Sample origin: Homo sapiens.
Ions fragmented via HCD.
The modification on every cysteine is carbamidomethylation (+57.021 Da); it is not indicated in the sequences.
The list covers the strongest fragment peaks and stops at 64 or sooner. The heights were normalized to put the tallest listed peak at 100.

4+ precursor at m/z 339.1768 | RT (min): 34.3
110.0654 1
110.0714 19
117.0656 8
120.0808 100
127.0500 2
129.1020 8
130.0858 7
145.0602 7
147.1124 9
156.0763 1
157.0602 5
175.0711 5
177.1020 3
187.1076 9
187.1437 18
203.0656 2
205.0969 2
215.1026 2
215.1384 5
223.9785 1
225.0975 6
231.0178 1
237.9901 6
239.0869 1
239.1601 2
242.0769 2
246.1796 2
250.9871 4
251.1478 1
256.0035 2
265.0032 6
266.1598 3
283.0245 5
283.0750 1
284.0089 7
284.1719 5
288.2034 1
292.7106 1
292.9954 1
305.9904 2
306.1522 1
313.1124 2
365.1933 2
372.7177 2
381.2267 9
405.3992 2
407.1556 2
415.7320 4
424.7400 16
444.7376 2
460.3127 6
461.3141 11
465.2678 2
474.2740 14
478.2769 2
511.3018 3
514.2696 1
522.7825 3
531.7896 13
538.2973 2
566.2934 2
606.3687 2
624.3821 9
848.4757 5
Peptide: FGSDVSHLNLHK
Confidence: 0.99
Modifications: none
Precursor error: -4.1 ppm
Matched intensity: 72%
Cleavages seen: 9 of 11
Source protein: Glycine dehydrogenase (decarboxylating), mitochondrial (GLDC, P23378)
Taxon: Homo sapiens
Order taken from the database: F1-G2, N9-L10
Peak annotations:
110.07  imm(H)
117.07  internal-GS-28
120.08  imm(F)
127.05  internal-GS-18
129.10  y1-18
130.09  y1-17
145.06  internal-GS
147.11  y1
175.07  internal-SD-28
177.10  a2
187.11  internal-VS
203.07  internal-SD
205.10  b2
215.10  internal-DV
225.10  internal-SH
251.15  internal-HL
266.16  y2-18
284.17  y2
365.19  internal-HLN
381.23  y6^2
407.16  b4
415.73  y7-18^2
424.74  y7^2
465.27  y8-18^2
474.27  y8^2
478.28  internal-HLNL
511.30  y4
522.78  y9-18^2
531.79  y9^2
566.29  y10-18^2
624.38  y5
848.48  y7